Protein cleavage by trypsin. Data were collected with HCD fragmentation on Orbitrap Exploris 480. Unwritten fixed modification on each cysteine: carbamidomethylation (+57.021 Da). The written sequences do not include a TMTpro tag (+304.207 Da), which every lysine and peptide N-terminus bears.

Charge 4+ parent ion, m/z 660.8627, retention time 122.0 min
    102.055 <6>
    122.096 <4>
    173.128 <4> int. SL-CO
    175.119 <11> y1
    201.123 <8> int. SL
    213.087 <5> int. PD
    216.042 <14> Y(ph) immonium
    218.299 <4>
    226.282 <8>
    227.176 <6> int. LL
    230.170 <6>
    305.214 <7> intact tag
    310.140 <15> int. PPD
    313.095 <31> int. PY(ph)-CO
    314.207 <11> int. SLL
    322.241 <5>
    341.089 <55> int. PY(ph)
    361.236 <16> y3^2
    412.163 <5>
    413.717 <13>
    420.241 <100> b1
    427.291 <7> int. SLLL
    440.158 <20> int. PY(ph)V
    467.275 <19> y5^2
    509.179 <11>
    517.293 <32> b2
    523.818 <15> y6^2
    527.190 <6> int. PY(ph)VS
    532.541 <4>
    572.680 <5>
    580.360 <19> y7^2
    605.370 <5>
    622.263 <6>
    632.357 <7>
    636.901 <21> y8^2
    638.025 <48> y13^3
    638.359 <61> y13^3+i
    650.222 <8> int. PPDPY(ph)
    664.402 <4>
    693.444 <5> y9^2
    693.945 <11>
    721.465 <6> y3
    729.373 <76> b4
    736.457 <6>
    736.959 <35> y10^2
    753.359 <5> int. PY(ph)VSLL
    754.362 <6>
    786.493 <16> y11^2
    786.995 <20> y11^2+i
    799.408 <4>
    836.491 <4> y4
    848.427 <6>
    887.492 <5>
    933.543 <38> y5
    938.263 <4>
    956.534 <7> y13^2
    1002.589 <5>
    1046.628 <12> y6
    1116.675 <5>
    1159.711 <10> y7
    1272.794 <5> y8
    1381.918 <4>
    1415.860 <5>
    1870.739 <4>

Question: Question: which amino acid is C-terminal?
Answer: Arginine, R.

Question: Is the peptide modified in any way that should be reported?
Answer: Yes. The peptide carries the following: phosphorylation on Y6.

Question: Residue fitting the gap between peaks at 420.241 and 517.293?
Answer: The spacing comes out at 97.052. That corresponds to proline (P), residue mass 97.053.

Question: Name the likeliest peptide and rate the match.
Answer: DPPDPY(ph)VSLLLLPDKNR
Match probability: 0.99
Alternative assignments: -

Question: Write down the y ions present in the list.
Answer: y1, y3, y4, y5, y6, y7, y8, y9, y10, y11 and y13.